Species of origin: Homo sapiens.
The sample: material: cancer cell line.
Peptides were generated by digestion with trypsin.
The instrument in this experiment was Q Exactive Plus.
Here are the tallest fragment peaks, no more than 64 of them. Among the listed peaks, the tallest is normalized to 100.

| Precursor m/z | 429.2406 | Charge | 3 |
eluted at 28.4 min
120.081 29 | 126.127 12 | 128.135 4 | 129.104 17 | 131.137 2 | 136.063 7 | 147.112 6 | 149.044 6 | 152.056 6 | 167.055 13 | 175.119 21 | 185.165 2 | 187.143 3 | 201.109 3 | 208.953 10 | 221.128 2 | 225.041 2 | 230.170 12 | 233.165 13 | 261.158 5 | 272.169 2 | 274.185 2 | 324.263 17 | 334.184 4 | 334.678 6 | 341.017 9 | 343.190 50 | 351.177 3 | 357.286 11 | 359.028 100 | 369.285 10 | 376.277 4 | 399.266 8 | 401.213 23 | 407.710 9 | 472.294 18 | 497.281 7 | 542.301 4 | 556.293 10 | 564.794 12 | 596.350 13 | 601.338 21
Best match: VMLKEIYHPR (confidence 0.35)
Observed mass: 1284.700 Da
Fragment ions:
- 175.12: y1
- 272.17: y2
- 334.68: y5-NH3++
- 343.19: y5++
- 407.71: y6++
- 472.29: b4
- 556.29: b9++
- 601.34: b5